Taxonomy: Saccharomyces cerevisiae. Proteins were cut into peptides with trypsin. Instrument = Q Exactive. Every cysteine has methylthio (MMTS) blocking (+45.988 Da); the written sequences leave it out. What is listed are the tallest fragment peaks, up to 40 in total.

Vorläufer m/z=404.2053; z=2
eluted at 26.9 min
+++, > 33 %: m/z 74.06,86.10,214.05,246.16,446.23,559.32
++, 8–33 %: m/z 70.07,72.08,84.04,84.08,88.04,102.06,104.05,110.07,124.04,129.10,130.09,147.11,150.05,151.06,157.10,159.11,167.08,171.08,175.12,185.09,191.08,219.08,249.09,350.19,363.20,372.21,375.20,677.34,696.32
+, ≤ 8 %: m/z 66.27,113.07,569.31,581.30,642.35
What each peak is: {"175.12": "y_1", "246.16": "y_2", "375.20": "y_3", "446.23": "y_4", "559.32": "y_5", "249.09": "b_2", "642.35": "y_6-CH4SO", "185.09": "b_2-CH4SO", "74.06": "a_1", "372.21": "parent-CH4SO^2", "84.04": "E-H2O immonium", "86.10": "L/I immonium", "102.06": "E immonium", "104.05": "M immonium"}
Peptide call: TM(+15.99)IAEAR
ID confidence: 99%
Modified residues: oxidation on M2 | Theoretical neutral mass: 806.3956 Da | Share of listed intensity explained: 57% | Cleavages seen: 5 of 6 | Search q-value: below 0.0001 | Protein match: Nucleolar GTP-binding protein 1 (NOG1, Q02892) | Taxon: Saccharomyces cerevisiae | Measured neutral mass: 806.396 Da